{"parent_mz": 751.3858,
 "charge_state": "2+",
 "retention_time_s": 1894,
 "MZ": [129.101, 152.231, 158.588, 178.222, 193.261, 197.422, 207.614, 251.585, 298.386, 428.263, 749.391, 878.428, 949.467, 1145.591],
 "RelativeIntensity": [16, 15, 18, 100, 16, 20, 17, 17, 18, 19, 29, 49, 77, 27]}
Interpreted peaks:
y4	428.263
y7	749.391
y8	878.428
y9	949.467
y11	1145.591
Assignment: IADGPVAETGYGPVR (strong)
Mods: none; Elemental formula: C66H104N18O22; Calculated mass: 1500.7573 Da; Share of listed intensity explained: 46%; Cleavages seen: 5 of 14; From protein: Carboxylic ester hydrolase (MSMEG_3667, A0QYI2); Protein's organism: Mycolicibacterium smegmatis; Observed mass: 1500.757 Da; Order not shown by the fragments: I1-G4, P5-V6, T9-Y11, G12-R15

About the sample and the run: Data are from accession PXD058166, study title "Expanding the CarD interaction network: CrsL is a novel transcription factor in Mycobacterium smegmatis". Taxonomy: Mycolicibacterium smegmatis. Recorded for this sample: material: cells; genotype: wild type (untagged); time: stationary phase (24 h); medium: Middlebrook 7H9 with 0.2% glycerol and 0.05% Tween 80; extract: anti-FLAG immunoprecipitation eluate. Digestion: trypsin. Instrument: Orbitrap Fusion Lumos; fragmentation: HCD.